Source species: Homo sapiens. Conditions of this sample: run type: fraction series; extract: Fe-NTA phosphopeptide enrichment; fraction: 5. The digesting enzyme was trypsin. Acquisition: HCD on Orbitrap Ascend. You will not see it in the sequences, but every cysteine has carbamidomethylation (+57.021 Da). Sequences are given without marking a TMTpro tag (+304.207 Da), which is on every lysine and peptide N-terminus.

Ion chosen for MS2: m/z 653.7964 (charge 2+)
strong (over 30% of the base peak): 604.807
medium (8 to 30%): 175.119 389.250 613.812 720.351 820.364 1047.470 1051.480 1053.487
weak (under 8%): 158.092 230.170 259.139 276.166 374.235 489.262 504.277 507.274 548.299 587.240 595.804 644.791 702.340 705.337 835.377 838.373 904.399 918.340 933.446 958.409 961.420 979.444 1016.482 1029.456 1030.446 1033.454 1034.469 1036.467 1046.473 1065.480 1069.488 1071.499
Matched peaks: 158.092 -> y1-NH3; 175.119 -> y1; 259.139 -> y2-NH3; 276.166 -> y2; 389.250 -> y3; 489.262 -> b2-H3PO4; 504.277 -> y4; 587.240 -> b2; 604.807 -> precursor-H3PO4²⁺; 644.791 -> precursor-H2O²⁺; 702.340 -> y6-H2O; 705.337 -> b4-H3PO4; 720.351 -> y6; 820.364 -> b5-H3PO4; 835.377 -> y7; 918.340 -> b5; 933.446 -> b6-H3PO4
Matches:
1) S[Phospho]DSEDITR 99%
Modified residues: phosphorylation on S1
Molecular formula: C43[13C]7H85N12[15N]2O24P
Calculated monoisotopic mass: 1305.5774 Da
Mass error: +0.6 ppm
Bond coverage: 6 of 7
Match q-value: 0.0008
Species: Homo sapiens
Measured neutral mass: 1305.578 Da